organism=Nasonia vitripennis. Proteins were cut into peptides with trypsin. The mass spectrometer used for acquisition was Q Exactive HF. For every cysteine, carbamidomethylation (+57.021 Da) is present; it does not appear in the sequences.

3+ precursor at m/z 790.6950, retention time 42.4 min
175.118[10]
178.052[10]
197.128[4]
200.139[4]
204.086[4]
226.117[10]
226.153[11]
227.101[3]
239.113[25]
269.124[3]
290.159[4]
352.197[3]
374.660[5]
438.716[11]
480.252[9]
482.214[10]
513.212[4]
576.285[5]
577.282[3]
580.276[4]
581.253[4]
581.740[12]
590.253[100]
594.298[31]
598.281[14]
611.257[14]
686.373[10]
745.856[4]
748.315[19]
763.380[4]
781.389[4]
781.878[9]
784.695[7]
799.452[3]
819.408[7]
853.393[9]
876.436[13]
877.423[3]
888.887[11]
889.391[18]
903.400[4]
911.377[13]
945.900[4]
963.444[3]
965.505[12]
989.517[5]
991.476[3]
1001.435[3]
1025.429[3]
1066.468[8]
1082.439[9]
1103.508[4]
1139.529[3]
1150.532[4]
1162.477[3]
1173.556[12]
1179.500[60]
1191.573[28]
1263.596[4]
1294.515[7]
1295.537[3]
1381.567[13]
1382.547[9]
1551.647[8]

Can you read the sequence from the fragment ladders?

Given a precursor m/z of 790.6950 and a charge of 3+, the neutral mass equals 2369.063 Da.

y series, reading in from the C-terminus, initial value water plus a proton (19.018):
y1 175.118: +156.100 = R
y3 482.214: +307.096 = a gap consistent with C(+57.02) + F
y4 611.257: +129.043 = E
y5 748.315: +137.058 = H
y6 911.377: +163.062 = Y
y7 1025.429: +114.052 = N
y8 1082.439: +57.010 = G
y9 1179.500: +97.061 = P
y10 1294.515: +115.015 = D
y11 1381.567: +87.052 = S
The last y ion falls 988.50 short of MH+, which corresponds to an unassigned stretch

b series | from N-terminus | start H+ (1.007):
b2 239.113: +238.106 = a gap consistent with H + T
b3 352.197: +113.084 = L/I
b4 480.252: +128.055 = Q
b5 594.298: +114.046 = N
b7 819.408: +225.110 = a gap consistent with P + Q
b8 876.436: +57.028 = G
b9 989.517: +113.081 = L/I
b11 1191.573: +202.056 = a gap consistent with D + S

These singly charged ions give only part of the sequence: (238.106 Da)LQN(225.110 Da)GLSDPGNYHE(307.096 Da)R. L is written for L/I.

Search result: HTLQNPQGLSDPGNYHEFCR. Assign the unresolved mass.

- HT: calculated 238.107, observed 238.106
- PQ: calculated 225.111, observed 225.110
- FC[Carbamidomethyl]: calculated 307.099, observed 307.096
Calculated mass 2369.061 Da; observed 2369.063 Da.

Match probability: 99%
Interpreted peaks: y1 at 175.118; int PQ at 226.117; b2 at 239.113; int PGN at 269.124; b3 at 352.197; y5^2+ at 374.660; b8^2+ at 438.716; b4 at 480.252; y3 at 482.214; y7^2+ at 513.212; b5-18 at 576.285; b5-17 at 577.282; y9-18^2+ at 581.253; y9-17^2+ at 581.740; y9^2+ at 590.253; b5 at 594.298; int PQGLSD at 598.281; y4 at 611.257; y5 at 748.315; parent-18^3+ at 784.695; b7 at 819.408; b8 at 876.436; y15^2+ at 888.887; y15^2+ isotope at 889.391; y6 at 911.377; y16^2+ at 945.900; b9 at 989.517; y17-17^2+ at 1001.435; y7 at 1025.429; y18^2+ at 1066.468; y8 at 1082.439; y9-17 at 1162.477; b11-18 at 1173.556; y9 at 1179.500; b11 at 1191.573; y10 at 1294.515; y11 at 1381.567; y13 at 1551.647